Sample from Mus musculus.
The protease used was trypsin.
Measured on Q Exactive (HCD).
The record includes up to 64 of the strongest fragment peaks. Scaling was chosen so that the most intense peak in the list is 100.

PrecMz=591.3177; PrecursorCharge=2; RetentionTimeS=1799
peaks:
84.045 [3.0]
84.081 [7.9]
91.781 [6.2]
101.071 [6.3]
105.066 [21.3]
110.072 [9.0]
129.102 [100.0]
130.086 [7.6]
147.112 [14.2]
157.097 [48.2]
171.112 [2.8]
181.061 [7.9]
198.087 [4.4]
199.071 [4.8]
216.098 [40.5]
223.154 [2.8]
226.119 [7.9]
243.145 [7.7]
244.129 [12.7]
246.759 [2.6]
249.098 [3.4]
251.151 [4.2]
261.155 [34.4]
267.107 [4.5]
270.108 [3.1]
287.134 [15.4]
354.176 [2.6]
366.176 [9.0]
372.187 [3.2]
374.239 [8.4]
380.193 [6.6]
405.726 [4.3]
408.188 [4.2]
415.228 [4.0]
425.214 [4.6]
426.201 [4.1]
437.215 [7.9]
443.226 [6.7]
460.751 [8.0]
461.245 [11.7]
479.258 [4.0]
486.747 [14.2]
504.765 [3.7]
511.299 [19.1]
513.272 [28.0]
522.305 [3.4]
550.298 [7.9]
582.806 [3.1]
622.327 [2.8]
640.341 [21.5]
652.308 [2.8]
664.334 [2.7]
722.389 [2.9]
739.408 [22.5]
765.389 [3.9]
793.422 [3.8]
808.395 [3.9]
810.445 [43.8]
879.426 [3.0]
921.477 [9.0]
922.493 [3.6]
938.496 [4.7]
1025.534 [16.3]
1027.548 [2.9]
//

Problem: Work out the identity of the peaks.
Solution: 147.11 is y1 +K | 261.16 is y2 +N | 374.24 is y3 +I | 511.30 is y4 +H | 640.34 is y5 +E | 739.41 is y6 +V | 810.45 is y7 +A | 405.73 is y7^2 | 938.50 is y8 +Q | 1025.53 is y9 +S | 513.27 is y9^2 | 157.10 is b2 +GV | 244.13 is b3 +S | 372.19 is b4 +Q | 443.23 is b5 +A | 808.40 is b8 +VEH | 921.48 is b9 +I | 461.25 is b9^2 | 130.09 is y1-NH3 | 243.15 is y2-H2O | 622.33 is y5-H2O | 793.42 is y7-NH3 | 460.75 is y8-H2O^2 | 226.12 is b3-H2O | 354.18 is b4-H2O | 425.21 is b5-H2O | 426.20 is b5-NH3 | 129.10 is a2 | 415.23 is a5 | 582.81 is prec-NH3^2 | 171.11 is AV internal | 198.09 is SQ-H2O internal | 216.10 is SQ internal | 223.15 is HI-CO internal | 249.10 is EH-H2O internal | 251.15 is HI internal | 267.11 is EH internal | 287.13 is SQA internal | 366.18 is VEH internal | 380.19 is EHI internal | 437.22 is AVEH internal | 479.26 is VEHI internal | 84.05 is Imm-E-H2O | 84.08 is Imm-K-NH3 | 101.07 is Imm-Q | 110.07 is Imm-H

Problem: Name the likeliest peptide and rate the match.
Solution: GVSQAVEHINK (0.99)